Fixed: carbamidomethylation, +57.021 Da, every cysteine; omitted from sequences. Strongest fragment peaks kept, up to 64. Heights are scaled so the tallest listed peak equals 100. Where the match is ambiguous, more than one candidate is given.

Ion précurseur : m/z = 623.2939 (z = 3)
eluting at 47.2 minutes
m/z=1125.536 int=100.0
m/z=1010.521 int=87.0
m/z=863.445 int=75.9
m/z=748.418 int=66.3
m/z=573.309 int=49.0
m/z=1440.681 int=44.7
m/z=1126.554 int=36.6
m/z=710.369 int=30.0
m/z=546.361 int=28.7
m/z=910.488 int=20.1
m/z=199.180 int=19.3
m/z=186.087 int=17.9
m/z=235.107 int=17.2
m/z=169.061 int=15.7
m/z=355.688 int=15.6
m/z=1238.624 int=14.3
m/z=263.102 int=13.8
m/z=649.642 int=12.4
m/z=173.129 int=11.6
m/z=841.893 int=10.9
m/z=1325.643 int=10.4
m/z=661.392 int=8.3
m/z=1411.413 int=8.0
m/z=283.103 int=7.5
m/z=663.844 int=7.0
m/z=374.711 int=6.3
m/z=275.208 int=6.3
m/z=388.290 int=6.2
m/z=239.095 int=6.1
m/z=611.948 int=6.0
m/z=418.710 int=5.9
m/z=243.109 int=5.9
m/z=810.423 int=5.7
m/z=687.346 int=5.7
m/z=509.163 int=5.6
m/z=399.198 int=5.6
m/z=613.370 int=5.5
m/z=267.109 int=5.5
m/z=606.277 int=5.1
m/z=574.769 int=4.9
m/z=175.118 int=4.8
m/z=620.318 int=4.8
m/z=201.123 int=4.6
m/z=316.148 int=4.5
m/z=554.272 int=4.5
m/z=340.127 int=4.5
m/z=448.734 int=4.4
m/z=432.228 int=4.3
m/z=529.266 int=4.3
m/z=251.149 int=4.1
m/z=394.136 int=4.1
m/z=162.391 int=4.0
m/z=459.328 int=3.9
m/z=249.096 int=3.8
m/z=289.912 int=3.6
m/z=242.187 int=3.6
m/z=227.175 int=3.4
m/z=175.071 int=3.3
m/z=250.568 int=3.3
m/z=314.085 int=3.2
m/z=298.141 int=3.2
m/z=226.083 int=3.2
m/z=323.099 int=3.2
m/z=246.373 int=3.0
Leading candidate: ANNQDSIDFDSDSALKK
Probability: 0.99
Elemental formula: C77H122N22O32
Share of listed intensity explained: 64%
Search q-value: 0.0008
From protein: Ubiquitin carboxyl-terminal hydrolase (uchl1, A0A6P6JJE2)
Position in protein: 95-111
Residues whose order the peaks leave open: A1-N2, N3-Q4
What each peak is:
ion	m/z
y2	275.21
y3	388.29
y4	459.33
y5	546.36
y6	661.39
y7	748.42
y7^2	374.71
y8	863.45
y8^2	432.23
y9	1010.52
y10	1125.54
y11	1238.62
y12	1325.64
y13	1440.68
y15^2	841.89
b2	186.09
y10-18^2	554.27
b2-17	169.06
b3-17	283.10
internal SI-28	173.13
internal SI	201.12
internal DF-28	235.11
internal LK	242.19
internal NQ	243.11
internal DF	263.10
internal DSI-18	298.14
internal DSI	316.15

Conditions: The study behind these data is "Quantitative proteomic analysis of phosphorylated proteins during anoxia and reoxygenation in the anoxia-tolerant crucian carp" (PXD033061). Sample: Carassius carassius. Brain tissue lysed, acetone-precipitated, reduced, alkylated and trypsin-digested; phosphopeptides enriched on TiO2; nano-LC C18 50 cm, 180 min gradient; Q Exactive data-dependent top-10 HCD, label-free quantitation. Sample details: material: brain; extract: phosphopeptides (TiO2 enrichment). Digestion was done with trypsin. Data acquired on Q Exactive.